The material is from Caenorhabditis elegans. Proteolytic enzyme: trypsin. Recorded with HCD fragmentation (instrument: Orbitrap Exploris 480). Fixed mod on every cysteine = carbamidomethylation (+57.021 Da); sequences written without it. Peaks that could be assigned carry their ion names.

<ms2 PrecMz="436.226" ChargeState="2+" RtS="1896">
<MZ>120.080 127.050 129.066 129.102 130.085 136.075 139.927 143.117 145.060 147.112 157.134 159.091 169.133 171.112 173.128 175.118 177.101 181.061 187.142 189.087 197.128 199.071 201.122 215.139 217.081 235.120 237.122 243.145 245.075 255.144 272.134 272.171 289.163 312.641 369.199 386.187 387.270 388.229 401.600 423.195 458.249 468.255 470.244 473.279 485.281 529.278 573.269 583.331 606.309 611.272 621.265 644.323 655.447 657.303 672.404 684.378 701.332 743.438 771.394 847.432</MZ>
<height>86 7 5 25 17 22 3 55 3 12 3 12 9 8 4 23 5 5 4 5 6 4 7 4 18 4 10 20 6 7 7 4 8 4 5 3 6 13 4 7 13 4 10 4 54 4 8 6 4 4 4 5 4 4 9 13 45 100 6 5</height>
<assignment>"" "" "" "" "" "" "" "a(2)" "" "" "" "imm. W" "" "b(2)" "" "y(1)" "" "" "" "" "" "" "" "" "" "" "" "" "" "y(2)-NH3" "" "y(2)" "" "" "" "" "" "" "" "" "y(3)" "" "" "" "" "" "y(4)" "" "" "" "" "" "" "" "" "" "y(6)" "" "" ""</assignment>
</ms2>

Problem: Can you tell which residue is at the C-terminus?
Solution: Arginine, R.

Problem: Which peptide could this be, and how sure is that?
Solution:
1. GIGADWPR (99%)